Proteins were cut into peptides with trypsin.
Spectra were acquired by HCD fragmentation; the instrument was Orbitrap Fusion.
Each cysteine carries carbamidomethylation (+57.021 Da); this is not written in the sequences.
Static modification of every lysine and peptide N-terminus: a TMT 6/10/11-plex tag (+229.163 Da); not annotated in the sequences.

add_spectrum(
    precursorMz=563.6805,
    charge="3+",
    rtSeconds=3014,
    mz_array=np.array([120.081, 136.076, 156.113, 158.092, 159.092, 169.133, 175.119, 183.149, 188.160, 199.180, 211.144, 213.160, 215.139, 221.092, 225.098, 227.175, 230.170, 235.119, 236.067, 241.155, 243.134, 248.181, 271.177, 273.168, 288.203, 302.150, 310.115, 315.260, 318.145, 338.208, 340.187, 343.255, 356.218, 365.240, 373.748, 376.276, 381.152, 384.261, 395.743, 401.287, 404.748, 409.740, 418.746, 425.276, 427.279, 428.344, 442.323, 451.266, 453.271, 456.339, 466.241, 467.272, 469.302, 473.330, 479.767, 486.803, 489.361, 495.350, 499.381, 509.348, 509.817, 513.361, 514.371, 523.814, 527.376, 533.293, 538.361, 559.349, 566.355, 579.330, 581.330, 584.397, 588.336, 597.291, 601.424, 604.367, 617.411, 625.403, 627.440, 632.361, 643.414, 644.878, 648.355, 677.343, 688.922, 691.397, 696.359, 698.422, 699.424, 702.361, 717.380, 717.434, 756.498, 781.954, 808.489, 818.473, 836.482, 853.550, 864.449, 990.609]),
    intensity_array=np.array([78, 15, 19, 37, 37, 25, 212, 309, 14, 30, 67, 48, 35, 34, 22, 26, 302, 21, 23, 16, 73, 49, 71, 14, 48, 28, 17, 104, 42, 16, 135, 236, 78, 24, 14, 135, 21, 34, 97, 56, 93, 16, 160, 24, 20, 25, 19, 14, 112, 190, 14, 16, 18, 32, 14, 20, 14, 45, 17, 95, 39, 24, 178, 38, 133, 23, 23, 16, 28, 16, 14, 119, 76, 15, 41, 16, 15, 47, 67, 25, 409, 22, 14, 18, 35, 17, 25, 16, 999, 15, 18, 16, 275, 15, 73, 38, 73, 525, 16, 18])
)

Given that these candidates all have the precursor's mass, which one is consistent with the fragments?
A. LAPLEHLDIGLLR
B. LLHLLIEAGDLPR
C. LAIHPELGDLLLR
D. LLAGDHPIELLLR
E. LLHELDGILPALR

Candidate D.

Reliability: very strong
Peak labels: 158.092: y1-NH3 | 175.119: y1 | 183.149: internal PI-CO | 199.180: internal LL-CO | 211.144: internal PI | 215.139: internal IE-CO | 227.175: internal LL | 230.170: cleaved tag | 235.119: internal HP | 243.134: internal IE | 271.177: y2-NH3 | 288.203: y2 | 310.115: internal GDH | 315.260: a1 | 338.208: internal IEL-H2O | 340.187: internal PIE | 343.255: b1 | 356.218: internal IEL | 381.152: internal AGDH | 384.261: y3-NH3 | 401.287: y3 | 409.740: b6-H2O(2+) | 418.746: b6(2+) | 427.279: y7(2+) | 428.344: a2 | 453.271: internal PIEL | 456.339: b2 | 467.272: b7(2+) | 469.302: internal IELL | 486.803: y8-H2O(2+) | 499.381: a3 | 514.371: y4 | 523.814: b8(2+) | 527.376: b3 | 566.355: internal PIELL | 579.330: b9-H2O(2+) | 584.397: b4 | 588.336: b9(2+) | 625.403: y5-H2O | 643.414: y5 | 644.878: b10(2+) | 699.424: b5 | 756.498: y6 | 808.489: a6 | 818.473: b6-H2O | 836.482: b6 | 853.550: y7 | 990.609: y8